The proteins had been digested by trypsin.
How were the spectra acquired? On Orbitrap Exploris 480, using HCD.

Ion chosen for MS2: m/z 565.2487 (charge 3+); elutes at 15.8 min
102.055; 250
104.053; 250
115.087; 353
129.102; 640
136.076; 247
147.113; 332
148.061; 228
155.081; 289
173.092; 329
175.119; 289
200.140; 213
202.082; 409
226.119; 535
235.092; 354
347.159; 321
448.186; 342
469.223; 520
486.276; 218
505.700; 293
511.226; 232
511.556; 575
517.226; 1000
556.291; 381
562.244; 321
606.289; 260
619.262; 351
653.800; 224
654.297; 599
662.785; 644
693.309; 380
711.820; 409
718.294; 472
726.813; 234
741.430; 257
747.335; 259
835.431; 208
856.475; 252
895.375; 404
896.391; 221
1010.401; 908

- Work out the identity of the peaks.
  m/z 104.053: imm(M)
m/z 136.076: imm(Y)
m/z 155.081: internal GP
m/z 175.119: y1
m/z 202.082: internal SN
m/z 226.119: internal PQ
m/z 347.159: y5++
m/z 448.186: y7++
m/z 469.223: y3
m/z 505.700: y8++
m/z 517.226: y13+++
m/z 562.244: y9++
m/z 606.289: y4
m/z 619.262: y10++
m/z 662.785: y11++
m/z 693.309: y5
m/z 718.294: y12-NH3++
m/z 726.813: y12++
m/z 895.375: y7
m/z 1010.401: y8

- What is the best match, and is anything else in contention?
  SGPQSNIDSDSHYMR
Confidence: 99%
Other possibilities: n/a